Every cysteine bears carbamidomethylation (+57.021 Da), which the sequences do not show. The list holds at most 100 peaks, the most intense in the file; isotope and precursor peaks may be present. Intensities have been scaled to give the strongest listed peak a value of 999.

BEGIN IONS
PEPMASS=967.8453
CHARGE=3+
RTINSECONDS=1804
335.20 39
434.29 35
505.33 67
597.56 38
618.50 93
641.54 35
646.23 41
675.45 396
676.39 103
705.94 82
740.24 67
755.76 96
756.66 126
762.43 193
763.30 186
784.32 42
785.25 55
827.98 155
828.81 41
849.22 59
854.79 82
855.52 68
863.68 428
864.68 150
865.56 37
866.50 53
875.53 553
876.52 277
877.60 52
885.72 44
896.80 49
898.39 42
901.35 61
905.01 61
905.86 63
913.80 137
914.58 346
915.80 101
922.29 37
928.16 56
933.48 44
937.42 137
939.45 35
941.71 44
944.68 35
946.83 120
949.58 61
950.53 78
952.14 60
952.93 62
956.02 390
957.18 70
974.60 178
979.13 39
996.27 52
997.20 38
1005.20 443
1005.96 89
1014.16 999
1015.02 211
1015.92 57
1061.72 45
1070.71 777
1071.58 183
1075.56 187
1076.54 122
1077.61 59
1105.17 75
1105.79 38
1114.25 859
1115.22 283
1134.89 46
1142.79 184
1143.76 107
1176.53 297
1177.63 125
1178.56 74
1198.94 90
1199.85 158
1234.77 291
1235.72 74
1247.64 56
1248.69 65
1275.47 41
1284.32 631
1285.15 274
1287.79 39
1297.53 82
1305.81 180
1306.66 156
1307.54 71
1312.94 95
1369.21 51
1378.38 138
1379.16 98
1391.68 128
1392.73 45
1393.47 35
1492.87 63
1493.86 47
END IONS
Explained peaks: y3 at 335.20; y4 at 434.29; y5 at 505.33; y6 at 618.50; y7 at 675.45; y8 at 762.43; y9 at 875.53; y10 at 974.60; y13 at 1247.64; y16 at 1492.87; y26(2+) at 1305.81; b7 at 866.50; b8 at 937.42; b14(2+) at 784.32; b15(2+) at 827.98; b16(2+) at 863.68; b19(2+) at 1014.16; b20(2+) at 1070.71; b21(2+) at 1114.25; b22(2+) at 1142.79; b24(2+) at 1234.77; b25(2+) at 1284.32; b26(2+) at 1312.94; b27(2+) at 1378.38; b19-H2O(2+) at 1005.20; y11 or y22(2+) at 1075.56; y12 or b10-NH3 at 1176.53; y15 or b12-H2O at 1391.68; y7 M+1 at 676.39; y9 M+1 at 876.52; y16 M+1 at 1493.86
Sequence: YKPVQHIAQQSETGSATTVISGLAVGMK
Conf.: 99%
Calculated monoisotopic mass: 2900.5066 Da | Error: +2.6 ppm | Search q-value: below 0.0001 | Measured neutral mass: 2900.514 Da

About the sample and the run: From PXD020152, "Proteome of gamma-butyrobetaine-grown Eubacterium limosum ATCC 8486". Species of origin: Eubacterium limosum. Sample details: strain: ATCC 8486; genome: CP019962.1; material: cells; treatment: gamma-butyrobetaine as growth substrate; dose: 50 mM; medium: defined anaerobic low salt medium. Digestion was done with trypsin. Measurements were performed with Orbitrap Fusion as the instrument. Low-resolution MS/MS; allow 0.5 m/z on fragment masses.